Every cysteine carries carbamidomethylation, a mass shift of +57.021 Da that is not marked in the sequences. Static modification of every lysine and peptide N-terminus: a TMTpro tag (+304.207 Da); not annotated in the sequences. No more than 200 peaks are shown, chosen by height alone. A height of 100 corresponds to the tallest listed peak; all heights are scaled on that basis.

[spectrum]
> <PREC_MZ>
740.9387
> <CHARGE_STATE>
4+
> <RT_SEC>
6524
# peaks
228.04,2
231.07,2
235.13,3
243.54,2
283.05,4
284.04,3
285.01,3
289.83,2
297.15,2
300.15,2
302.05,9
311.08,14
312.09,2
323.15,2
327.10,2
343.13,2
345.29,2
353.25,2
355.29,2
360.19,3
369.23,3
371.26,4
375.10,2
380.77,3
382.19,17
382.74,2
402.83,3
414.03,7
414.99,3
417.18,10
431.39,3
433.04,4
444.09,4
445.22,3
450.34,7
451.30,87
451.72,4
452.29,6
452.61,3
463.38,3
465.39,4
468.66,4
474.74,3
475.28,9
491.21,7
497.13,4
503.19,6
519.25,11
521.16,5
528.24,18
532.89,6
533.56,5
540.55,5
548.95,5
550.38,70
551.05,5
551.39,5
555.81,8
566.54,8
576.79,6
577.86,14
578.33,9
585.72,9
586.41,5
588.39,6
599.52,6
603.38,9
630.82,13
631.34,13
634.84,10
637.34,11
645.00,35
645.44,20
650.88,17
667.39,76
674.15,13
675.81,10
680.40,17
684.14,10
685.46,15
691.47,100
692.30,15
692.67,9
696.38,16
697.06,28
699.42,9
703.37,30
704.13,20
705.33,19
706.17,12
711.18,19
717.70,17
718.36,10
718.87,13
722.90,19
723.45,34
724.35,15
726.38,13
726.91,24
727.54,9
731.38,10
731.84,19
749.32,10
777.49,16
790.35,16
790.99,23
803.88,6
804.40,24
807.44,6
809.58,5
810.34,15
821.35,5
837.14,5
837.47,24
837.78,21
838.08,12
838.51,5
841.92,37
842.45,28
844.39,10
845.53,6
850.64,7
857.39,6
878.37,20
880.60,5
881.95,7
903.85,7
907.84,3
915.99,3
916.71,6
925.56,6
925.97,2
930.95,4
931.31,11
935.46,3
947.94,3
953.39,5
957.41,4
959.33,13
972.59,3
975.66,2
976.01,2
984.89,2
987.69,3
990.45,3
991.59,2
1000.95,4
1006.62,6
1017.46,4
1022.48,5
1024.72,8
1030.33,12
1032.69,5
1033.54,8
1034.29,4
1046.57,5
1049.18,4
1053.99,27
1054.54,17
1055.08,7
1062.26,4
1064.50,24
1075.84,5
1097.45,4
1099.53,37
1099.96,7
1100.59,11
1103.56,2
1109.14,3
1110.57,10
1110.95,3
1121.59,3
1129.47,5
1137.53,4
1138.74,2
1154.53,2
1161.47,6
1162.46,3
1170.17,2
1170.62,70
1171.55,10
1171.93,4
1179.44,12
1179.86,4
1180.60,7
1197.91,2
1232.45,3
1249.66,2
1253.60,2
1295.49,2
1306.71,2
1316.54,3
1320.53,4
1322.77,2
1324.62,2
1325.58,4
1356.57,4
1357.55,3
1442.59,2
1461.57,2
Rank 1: GVAIVPTLVNIATFPDLAAGGEVK [90%]
Mods: only the fixed ones
Monoisotopic mass: 2959.7243 Da
Precursor error: +0.5 ppm
Intensity explained: 19%
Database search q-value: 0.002
From protein: Aminopeptidase YpdF (MP-, MA-, MS-, AP-, NP-specific) (KY5_1775c, A0A291Q5N2)
Species: Streptomyces formicae
Order taken from the database: G1-I4, P6-I11, P15-L17, A18-E22
Fragment matches: 451.30: y1, 550.38: y2, 935.46: y7, 630.82: y10^2, 790.35: y13^2, 1109.14: y19^2, 645.44: b4, 691.47: b11^2, 726.91: b12^2, 777.49: b13^2, 841.92: b14-H2O^2

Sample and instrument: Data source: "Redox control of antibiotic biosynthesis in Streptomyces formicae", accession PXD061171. organism=Streptomyces formicae. Conditions of this sample: material: whole-cell biomass; medium: SFM agar; time: 5 days growth. Protease used: trypsin. MS/MS on Orbitrap Eclipse, fragmentation by CID. MS2 resolution: low (0.5 m/z tolerance).